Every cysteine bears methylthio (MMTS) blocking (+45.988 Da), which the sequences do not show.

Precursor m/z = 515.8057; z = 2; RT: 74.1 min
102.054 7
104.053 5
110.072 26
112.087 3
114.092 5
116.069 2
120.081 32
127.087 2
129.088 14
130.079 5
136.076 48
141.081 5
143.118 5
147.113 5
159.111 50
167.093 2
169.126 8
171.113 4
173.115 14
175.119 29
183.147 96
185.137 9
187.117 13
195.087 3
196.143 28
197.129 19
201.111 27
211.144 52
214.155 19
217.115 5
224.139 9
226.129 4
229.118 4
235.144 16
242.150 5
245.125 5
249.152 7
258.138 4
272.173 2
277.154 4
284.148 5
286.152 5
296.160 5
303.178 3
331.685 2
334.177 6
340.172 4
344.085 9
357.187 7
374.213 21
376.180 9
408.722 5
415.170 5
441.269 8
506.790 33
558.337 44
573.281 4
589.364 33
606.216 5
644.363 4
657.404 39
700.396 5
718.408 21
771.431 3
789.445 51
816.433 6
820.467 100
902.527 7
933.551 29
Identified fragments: 175.119 -> y1; 657.404 -> y6; 820.467 -> y7; 211.144 -> b2; 183.147 -> a2; 112.087 -> imm. R-NH3; 136.076 -> imm. Y
Call: LPYSPKVAR (45%) / other (55%)

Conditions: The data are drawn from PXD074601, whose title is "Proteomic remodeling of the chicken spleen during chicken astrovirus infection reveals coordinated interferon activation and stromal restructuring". Organism: Gallus gallus. Sample conditions: strain: specific-pathogen-free White Leghorn; material: spleen; time: 4 days post-infection. Proteolysis was carried out with trypsin. Instrument | Q Exactive.